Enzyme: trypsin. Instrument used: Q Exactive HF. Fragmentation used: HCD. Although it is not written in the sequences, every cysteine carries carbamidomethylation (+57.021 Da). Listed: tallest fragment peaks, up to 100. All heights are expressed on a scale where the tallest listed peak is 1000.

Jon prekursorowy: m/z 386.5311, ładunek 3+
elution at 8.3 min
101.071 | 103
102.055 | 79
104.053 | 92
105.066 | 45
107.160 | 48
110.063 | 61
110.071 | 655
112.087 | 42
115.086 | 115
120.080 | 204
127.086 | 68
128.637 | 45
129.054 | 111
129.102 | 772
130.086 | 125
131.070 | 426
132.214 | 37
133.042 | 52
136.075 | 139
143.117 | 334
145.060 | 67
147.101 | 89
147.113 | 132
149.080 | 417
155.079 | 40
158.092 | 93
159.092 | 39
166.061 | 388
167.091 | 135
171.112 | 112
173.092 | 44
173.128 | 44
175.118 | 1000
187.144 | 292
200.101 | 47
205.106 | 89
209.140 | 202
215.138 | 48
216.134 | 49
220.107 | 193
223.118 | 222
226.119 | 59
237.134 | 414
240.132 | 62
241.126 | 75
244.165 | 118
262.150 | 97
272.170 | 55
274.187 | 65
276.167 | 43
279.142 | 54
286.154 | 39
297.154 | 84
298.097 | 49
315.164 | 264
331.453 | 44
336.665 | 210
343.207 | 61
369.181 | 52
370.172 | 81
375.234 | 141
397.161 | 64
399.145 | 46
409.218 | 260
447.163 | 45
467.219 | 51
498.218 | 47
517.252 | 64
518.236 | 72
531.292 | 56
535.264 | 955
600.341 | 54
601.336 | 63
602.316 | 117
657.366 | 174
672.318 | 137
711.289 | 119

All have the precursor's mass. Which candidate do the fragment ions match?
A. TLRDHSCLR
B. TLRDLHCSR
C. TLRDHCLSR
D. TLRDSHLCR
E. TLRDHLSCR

C, i.e. TLRDHCLSR. Count the b and y ions that match: 5 for A, 5 for B, 7 for C, 4 for D and 5 for E.

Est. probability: 0.99
Annotated peaks:
- 175.118: y1
- 262.150: y2
- 375.234: y3
- 535.264: y4
- 672.318: y5
- 336.665: y5^2
- 215.138: b2
- 158.092: y1-NH3
- 517.252: y4-H2O
- 518.236: y4-NH3
- 187.144: a2
- 110.071: immonium H
- 112.087: immonium R-NH3
- 133.042: immonium C(cam)